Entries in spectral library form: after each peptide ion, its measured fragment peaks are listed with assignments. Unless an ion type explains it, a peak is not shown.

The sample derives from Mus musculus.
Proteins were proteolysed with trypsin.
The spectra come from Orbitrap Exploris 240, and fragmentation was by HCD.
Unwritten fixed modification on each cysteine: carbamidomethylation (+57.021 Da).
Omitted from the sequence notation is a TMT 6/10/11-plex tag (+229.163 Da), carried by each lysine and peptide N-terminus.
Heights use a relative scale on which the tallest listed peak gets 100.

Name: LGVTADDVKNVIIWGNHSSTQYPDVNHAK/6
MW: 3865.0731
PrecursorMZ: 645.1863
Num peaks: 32
110.071 75 H immonium
136.076 34 Y immonium
159.091 28 W immonium
213.087 16 internal PD
230.170 63 whole tag
292.689 27 y3^2+
349.711 12 y4^2+
376.275 44 y1
399.246 12 y5^2+
400.275 30 b2
447.312 73 y2
471.349 15 a3
472.308 25 internal KN
499.344 67 b3
505.284 48 y7^2+
571.377 19 internal VKN
572.357 15 internal DVK
582.381 27 b4-H2O
584.371 37 y3
600.391 44 b4
628.646 11 y15^3+
671.429 20 b5
679.408 53 b9^2+
687.385 14 internal DDVK
690.671 21 y16^3+
698.414 27 y4
728.366 17 y17^3+
736.429 100 b10^2+
785.963 35 b11^2+
842.506 13 b12^2+
901.483 63 b7
1009.563 49 y7
Conf.: 0.99

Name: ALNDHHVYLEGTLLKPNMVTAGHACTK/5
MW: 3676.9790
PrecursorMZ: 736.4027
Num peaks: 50
110.071 100 H immonium
136.075 6 Y immonium
209.103 3 internal HA
209.139 7 internal HV-CO
212.103 3 internal PN
230.170 14 whole tag
235.143 3 internal VY-CO
237.134 6 internal HV
263.138 4 internal VY
275.125 4 internal HH
343.143 4 internal PNM
376.275 7 y1
390.713 6 b5^2+
423.228 10 y5^2+
450.237 4 b6-H2O^2+
451.739 4 y6^2+
459.242 34 b6^2+
471.348 3 internal LK
477.322 10 y2
487.257 3 y7^2+
508.776 19 b7^2+
528.333 3 b3
537.781 3 y8^2+
590.308 13 b8^2+
637.353 28 y3
643.360 44 b4
646.850 5 b9^2+
708.390 34 y4
711.370 6 b10^2+
721.747 7 b15^3+
732.999 2 precursor-NH3^5+
752.424 6 a5
753.088 4 y17^3+
758.381 7 y12^2+
762.407 3 b5-H2O
780.419 46 b5
796.103 5 y18^3+
833.797 4 y19^3+
845.449 5 y5
888.152 8 y20^3+
902.469 9 y6
921.174 3 y21^3+
937.011 5 y13^2+
973.506 5 y7
993.553 3 y14^2+
1074.553 8 y8
1082.118 3 b15^2+
1129.131 3 y17^2+
1193.651 3 y18^2+
1515.759 7 y12
Conf.: 0.99

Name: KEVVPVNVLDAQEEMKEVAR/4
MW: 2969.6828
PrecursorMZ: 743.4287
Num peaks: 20
175.119 32 y1
230.170 95 whole tag
311.171 25 internal PVN
358.739 64 b2^2+
408.273 100 b3^2+
457.807 98 b4^2+
506.333 18 b5^2+
555.868 33 b6^2+
612.889 68 b7^2+
662.421 25 b8^2+
710.376 55 y10^2+
716.470 12 b2
767.887 19 y11^2+
776.479 21 b10^2+
815.540 26 b3
824.432 35 y12^2+
873.968 14 y13^2+
914.608 39 b4
930.987 36 y14^2+
1029.048 55 y16^2+
Conf.: 0.99